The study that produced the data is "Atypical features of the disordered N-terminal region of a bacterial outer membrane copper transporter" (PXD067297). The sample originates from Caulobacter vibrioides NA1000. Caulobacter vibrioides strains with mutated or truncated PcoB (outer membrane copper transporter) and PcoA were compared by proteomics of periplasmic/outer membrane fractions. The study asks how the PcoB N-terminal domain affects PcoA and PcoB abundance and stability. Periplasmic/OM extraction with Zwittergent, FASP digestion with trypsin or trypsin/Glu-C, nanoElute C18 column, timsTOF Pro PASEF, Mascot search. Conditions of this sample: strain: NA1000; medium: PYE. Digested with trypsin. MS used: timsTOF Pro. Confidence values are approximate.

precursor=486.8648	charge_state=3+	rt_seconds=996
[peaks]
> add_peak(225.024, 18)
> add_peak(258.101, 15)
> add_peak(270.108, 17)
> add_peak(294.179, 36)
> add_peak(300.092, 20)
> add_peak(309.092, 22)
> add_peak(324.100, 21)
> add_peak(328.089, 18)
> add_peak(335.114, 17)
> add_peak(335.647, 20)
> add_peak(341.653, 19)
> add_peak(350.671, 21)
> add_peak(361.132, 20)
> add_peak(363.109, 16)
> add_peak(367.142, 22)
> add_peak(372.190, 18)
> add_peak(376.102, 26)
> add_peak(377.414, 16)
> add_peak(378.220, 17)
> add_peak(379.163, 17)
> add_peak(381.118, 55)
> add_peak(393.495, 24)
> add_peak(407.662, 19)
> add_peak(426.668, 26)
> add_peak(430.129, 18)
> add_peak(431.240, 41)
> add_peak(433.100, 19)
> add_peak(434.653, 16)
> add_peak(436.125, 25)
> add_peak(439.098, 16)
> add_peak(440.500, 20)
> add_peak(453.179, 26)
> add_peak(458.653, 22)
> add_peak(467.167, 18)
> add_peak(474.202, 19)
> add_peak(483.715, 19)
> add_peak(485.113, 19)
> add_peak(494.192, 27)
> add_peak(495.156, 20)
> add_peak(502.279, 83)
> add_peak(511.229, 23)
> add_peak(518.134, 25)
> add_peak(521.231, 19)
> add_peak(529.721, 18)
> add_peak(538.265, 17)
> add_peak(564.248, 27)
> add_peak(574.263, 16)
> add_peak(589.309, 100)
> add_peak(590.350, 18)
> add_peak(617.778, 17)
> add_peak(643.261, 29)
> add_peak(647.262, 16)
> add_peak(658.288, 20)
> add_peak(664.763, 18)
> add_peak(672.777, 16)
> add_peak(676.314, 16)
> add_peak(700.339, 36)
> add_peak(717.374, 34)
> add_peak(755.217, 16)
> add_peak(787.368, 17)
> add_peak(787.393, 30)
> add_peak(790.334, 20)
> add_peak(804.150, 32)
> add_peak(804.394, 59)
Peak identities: 294.179 [y2], 431.240 [y3], 502.279 [y4], 589.309 [y5], 717.374 [y6], 804.394 [y7], 564.248 [y9(2+)], 672.777 [y11(2+)], 495.156 [b4], 700.339 [y6-NH3], 350.671 [y6-NH3(2+)], 787.368 [y7-NH3], 474.202 [y8-NH3(2+)], 467.167 [a4]
ID: NC(cam)GYC(cam)SQSAHFK, probability 0.99
Monoisotopic mass: 1457.5816 Da
Precursor error: -6.2 ppm
Intensity explained: 34%